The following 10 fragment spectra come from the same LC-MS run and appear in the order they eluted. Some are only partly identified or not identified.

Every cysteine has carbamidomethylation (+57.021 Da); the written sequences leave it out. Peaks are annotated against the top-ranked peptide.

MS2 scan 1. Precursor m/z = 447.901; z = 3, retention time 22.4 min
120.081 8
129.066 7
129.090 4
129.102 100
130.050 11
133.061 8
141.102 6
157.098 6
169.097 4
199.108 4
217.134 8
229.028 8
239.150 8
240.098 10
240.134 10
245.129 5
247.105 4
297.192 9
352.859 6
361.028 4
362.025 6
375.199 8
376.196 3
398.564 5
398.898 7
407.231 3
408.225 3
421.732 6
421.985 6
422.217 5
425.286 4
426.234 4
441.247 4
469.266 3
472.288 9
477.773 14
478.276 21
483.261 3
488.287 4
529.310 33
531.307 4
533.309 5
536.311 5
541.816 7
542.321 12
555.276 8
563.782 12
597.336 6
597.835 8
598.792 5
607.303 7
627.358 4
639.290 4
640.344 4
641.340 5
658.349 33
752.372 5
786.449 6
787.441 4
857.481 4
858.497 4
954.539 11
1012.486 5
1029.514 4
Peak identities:
m/z 120.08: Imm-F
m/z 133.06: y1
m/z 157.10: b3^2+
m/z 199.11: b2-17
m/z 247.11: y2
m/z 375.20: y3
m/z 376.20: y9^3+
m/z 488.29: y4
m/z 555.28: y9-17^2+
m/z 563.78: y9^2+
m/z 598.79: y10-17^2+
m/z 607.30: y10^2+
m/z 1012.49: y8-17
m/z 1029.51: y8
Sequence: KSPFEQHIKNN (confidence 0.90)
Mods: none
Source protein: Protein FAM3C (FAM3C, Q92520)
Taxon: Homo sapiens

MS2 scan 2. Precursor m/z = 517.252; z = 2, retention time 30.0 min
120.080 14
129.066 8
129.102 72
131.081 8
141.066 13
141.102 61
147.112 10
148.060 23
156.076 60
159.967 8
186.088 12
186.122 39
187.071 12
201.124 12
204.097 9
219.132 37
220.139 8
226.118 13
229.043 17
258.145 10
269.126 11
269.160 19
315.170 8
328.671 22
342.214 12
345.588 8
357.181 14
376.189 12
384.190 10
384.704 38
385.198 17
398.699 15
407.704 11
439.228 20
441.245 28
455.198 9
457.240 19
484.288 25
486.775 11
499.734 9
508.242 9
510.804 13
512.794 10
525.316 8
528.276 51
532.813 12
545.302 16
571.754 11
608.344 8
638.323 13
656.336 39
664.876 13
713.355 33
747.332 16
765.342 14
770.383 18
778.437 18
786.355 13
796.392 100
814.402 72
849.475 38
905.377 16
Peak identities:
m/z 120.08: Imm-F
m/z 156.08: y1
m/z 186.12: b2
m/z 269.16: y2
m/z 384.19: y3
m/z 508.24: p-18^2+
m/z 747.33: y6
m/z 765.34: b7
Sequence: KGTFTDDLH (confidence 0.90)
Mods: none

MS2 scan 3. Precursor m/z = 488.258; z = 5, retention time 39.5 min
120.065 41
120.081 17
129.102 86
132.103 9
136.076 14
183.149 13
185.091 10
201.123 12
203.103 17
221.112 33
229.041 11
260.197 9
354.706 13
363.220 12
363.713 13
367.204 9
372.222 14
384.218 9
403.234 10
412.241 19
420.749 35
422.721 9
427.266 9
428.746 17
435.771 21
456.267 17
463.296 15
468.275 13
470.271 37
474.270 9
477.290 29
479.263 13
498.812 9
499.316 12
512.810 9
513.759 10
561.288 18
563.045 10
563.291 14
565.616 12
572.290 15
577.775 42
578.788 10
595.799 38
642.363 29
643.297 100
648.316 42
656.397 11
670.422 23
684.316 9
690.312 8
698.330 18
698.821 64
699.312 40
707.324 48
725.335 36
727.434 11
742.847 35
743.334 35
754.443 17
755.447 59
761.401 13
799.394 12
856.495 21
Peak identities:
m/z 363.22: b7-18^2+
m/z 363.71: b7-17^2+
m/z 372.22: b7^2+
m/z 384.22: y6^2+
m/z 412.24: b8-17^2+
m/z 420.75: b8^2+
m/z 427.27: b4
m/z 477.29: b9^2+
m/z 512.81: b10^2+
m/z 565.62: y14^3+
m/z 577.78: y9^2+
m/z 642.36: b12^2+
m/z 643.30: y10^2+
m/z 656.40: b6
m/z 698.33: y11-18^2+
m/z 698.82: y11-17^2+
m/z 707.32: y11^2+
m/z 742.85: y12^2+
m/z 799.39: y13^2+
Sequence: KGQLTKSPLAQMEEERREHVA (confidence 0.90)
Mods: none
Source protein: Septin-7 (SEPTIN7, Q16181)
Taxon: Homo sapiens

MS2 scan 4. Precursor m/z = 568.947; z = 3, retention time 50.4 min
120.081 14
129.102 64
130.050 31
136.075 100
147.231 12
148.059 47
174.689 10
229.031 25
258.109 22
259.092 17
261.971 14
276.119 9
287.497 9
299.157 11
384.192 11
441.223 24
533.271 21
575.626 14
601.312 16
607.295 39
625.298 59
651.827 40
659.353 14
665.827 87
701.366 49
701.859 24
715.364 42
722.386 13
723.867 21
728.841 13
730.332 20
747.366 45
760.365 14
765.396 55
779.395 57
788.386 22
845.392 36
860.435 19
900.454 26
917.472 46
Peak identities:
m/z 130.05: y1-18
m/z 136.08: Imm-Y
m/z 148.06: y1
m/z 258.11: y2-18
m/z 259.09: y2-17
m/z 276.12: y2
m/z 384.19: b3
m/z 441.22: b4
m/z 601.31: b11^2+
m/z 607.30: b6-18
m/z 625.30: b6
m/z 665.83: b12^2+
m/z 715.36: b13^2+
m/z 730.33: y6-17
m/z 747.37: y6
m/z 779.40: b14^2+
m/z 845.39: b8
m/z 860.44: y7
m/z 900.45: y8-17
m/z 917.47: y8
Sequence: (+42.01)-ANRGPSYGLSREVQE (confidence 0.99)
Mods: acetylation on the N-terminus
Source protein: Transgelin-3 (TAGLN3, Q9UI15)
Taxon: Homo sapiens

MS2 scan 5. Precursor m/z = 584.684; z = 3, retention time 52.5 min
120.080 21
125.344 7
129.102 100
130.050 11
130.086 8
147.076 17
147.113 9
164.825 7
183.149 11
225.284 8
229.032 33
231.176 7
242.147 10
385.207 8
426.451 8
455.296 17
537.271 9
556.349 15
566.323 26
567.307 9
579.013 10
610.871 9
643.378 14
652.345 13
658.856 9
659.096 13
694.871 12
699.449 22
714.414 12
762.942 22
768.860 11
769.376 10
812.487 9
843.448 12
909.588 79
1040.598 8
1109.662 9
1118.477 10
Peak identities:
m/z 129.10: y1-18
m/z 130.09: y1-17
m/z 147.11: y1
m/z 385.21: b4-17
m/z 455.30: y8^2+
m/z 567.31: b11-17^2+
m/z 579.01: p-17^3+
m/z 643.38: b6
m/z 699.45: y6
m/z 714.41: b7
m/z 762.94: y14^2+
m/z 843.45: b8
m/z 909.59: y8
m/z 1109.66: y10
Sequence: KVSSLQAEPLPRLSVK (confidence 0.90)
Mods: none
Source protein: Rab3 GTPase-activating protein non-catalytic subunit (RAB3GAP2, Q9H2M9)
Taxon: Homo sapiens

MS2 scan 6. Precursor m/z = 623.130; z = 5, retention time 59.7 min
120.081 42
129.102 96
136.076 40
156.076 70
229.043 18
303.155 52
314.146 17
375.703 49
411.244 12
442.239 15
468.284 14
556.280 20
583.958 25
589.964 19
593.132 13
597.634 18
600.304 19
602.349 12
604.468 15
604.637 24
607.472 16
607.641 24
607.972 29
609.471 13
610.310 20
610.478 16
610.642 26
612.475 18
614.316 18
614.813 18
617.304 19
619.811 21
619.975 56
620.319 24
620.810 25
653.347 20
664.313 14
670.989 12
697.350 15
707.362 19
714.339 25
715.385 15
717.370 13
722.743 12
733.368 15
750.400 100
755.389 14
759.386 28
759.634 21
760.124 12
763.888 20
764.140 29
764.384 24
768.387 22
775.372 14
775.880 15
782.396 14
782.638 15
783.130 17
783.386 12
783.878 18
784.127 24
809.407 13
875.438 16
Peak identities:
m/z 120.08: Imm-F
m/z 136.08: Imm-Y
m/z 375.70: y6^2+
m/z 411.24: y3
m/z 653.35: y5
m/z 733.37: y6-17
m/z 750.40: y6
m/z 755.39: b7
Sequence: KLATPEDKQDIDKQYVGFATLPNQVHR (confidence 0.60) / another sequence or form (confidence 0.40)

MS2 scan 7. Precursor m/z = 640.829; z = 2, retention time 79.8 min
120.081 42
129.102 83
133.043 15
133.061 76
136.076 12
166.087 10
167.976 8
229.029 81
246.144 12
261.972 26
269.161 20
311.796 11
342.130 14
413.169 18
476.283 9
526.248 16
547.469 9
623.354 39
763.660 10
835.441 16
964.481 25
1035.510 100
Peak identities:
m/z 120.08: Imm-F
m/z 133.06: y1
m/z 246.14: y2
m/z 342.13: int PDE
m/z 413.17: int PDEA
m/z 476.28: b4
m/z 526.25: int PDEAI
m/z 623.35: b5
m/z 835.44: b7
m/z 964.48: b8
m/z 1035.51: b9
Sequence: KSLFFPDEAIN (confidence 0.99)
Mods: none
Source protein: Glutamate--cysteine ligase catalytic subunit (GCLC, P48506)
Taxon: Homo sapiens

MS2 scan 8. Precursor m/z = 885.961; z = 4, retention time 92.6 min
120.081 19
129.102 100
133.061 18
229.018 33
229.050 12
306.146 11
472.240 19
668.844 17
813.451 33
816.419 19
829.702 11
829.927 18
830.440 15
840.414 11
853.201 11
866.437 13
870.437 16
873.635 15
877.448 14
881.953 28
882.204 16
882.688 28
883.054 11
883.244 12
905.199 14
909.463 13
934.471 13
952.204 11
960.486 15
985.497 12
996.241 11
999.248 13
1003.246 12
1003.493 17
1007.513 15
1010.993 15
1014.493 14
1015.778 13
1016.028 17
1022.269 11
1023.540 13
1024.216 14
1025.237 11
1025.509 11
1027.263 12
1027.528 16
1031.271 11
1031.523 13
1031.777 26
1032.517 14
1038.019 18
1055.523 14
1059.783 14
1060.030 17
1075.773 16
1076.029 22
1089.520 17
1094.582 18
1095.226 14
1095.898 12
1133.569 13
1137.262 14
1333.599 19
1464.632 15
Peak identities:
m/z 133.06: y1
m/z 472.24: b4
m/z 816.42: y7
m/z 1014.49: y9-18
m/z 1023.54: b9
m/z 1089.52: y10
m/z 1095.23: y30^3+
m/z 1333.60: y12
m/z 1464.63: y13
Sequence: KEVDPQGLRTIGVITKLDLMDEGTDARDVLEN (confidence 0.90)
Mods: none

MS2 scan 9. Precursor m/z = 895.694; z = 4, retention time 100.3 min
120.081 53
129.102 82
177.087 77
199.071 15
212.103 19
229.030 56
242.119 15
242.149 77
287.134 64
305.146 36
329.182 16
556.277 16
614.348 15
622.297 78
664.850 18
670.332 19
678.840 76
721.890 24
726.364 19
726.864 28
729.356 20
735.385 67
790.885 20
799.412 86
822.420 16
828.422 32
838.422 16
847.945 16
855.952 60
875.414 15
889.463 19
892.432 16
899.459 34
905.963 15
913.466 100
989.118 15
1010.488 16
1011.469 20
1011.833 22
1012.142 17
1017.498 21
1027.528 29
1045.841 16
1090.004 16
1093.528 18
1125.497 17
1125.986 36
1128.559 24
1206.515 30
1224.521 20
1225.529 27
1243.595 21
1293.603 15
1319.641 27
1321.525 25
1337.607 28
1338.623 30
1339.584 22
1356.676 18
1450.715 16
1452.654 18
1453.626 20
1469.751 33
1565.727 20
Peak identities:
m/z 120.08: Imm-F
m/z 177.09: y2
m/z 212.10: int PN
m/z 242.15: int LQ
m/z 287.13: y3-18
m/z 305.15: y3
m/z 329.18: int LQS
m/z 556.28: b10-17^2+
m/z 622.30: b11^2+
m/z 670.33: y12^2+
m/z 678.84: b12^2+
m/z 726.36: b13-18^2+
m/z 726.86: b13-17^2+
m/z 729.36: b6
m/z 735.39: b13^2+
m/z 790.89: b14-17^2+
m/z 799.41: b14^2+
m/z 828.42: b7
m/z 855.95: b15^2+
m/z 899.46: b8
m/z 913.47: b16^2+
m/z 1010.49: b9-17
m/z 1027.53: b9
m/z 1128.56: b10
m/z 1243.60: b11
m/z 1356.68: b12
m/z 1469.75: b13
Sequence: KNQKDDVAQTDLLQIDPNFGSKEDFDSLLQSA (confidence 0.90)
Mods: none
Source protein: Amino acid transporter heavy chain SLC3A2 (SLC3A2, P08195)
Taxon: Homo sapiens

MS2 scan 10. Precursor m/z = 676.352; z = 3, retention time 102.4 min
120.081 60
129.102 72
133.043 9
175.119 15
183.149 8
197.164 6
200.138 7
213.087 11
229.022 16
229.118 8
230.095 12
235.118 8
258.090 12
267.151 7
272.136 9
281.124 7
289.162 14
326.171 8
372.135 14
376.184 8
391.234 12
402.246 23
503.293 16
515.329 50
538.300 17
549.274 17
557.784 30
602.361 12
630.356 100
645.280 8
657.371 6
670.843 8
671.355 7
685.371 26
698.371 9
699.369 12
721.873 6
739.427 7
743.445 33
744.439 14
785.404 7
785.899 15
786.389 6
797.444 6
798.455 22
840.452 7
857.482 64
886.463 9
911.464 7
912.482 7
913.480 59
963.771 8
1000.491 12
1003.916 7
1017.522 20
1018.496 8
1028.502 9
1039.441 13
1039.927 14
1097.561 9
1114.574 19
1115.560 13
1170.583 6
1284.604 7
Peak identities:
m/z 120.08: Imm-F
m/z 133.04: Imm-C(cam)
m/z 175.12: y1
m/z 213.09: int DP
m/z 229.12: int LD
m/z 230.10: int PC-28
m/z 258.09: int PC
m/z 272.14: y2-17
m/z 289.16: y2
m/z 326.17: int LDP
m/z 372.14: int PCN
m/z 376.18: int FLD
m/z 391.23: b3
m/z 402.25: y3
m/z 515.33: y4
m/z 538.30: b4
m/z 549.27: y9-17^2+
m/z 557.78: y9^2+
m/z 630.36: y5
m/z 657.37: a5
m/z 685.37: b5
m/z 743.45: y6
m/z 798.46: b6
m/z 840.45: y7-17
m/z 857.48: y7
m/z 913.48: b7
m/z 1000.49: y8-17
m/z 1017.52: y8
m/z 1114.57: y9
m/z 1284.60: b10
Sequence: KYVFFLDPCNLDLINR (confidence 0.99)
Mods: only the fixed ones
Source protein: Choline transporter-like protein 1 (SLC44A1, Q8WWI5)
Taxon: Homo sapiens

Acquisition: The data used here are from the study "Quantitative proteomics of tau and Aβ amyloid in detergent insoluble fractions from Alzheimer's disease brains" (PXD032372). The sample analysed here came from Homo sapiens. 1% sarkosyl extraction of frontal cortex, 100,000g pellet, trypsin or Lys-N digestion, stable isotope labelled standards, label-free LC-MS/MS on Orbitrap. Sample conditions: material: frontal cortex; clinical group: Alzheimer's disease. The digesting enzyme was Lys-N. Acquisition details: instrument Orbitrap Eclipse, fragmentation HCD.